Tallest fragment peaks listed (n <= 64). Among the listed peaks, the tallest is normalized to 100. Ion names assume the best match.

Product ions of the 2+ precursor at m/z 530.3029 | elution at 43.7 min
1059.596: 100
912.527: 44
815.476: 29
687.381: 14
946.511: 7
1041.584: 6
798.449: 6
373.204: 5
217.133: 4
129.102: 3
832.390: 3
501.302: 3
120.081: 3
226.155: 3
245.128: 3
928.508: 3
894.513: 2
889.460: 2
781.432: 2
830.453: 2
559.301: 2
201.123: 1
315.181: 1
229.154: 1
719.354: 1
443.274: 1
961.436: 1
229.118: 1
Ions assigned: 373.204 -> y4, 501.302 -> y5, 687.381 -> y6, 815.476 -> y7, 912.527 -> y8, 245.128 -> b2, 559.301 -> b4, 928.508 -> b8, 201.123 -> y2-H2O, 798.449 -> y7-NH3, 894.513 -> y8-H2O, 217.133 -> a2, 1059.596 -> p, 226.155 -> PK internal, 315.181 -> KW internal, 443.274 -> KWK internal, 120.081 -> imm(F)
Match: FPKWKPGSL
How sure: near certain, 99%
PTMs: none; Matched intensity: 88%; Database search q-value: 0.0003; Protein: Cyclin-dependent kinase 1 (CDK1, P06493); Protein's organism: Homo sapiens; Measured neutral mass: 1058.591 Da; Order not fixed by the main ion series: P6-S8

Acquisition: The sample material stems from Homo sapiens. Take into account that no protease digestion was applied to these peptides. Instrument of acquisition: Orbitrap Fusion Lumos.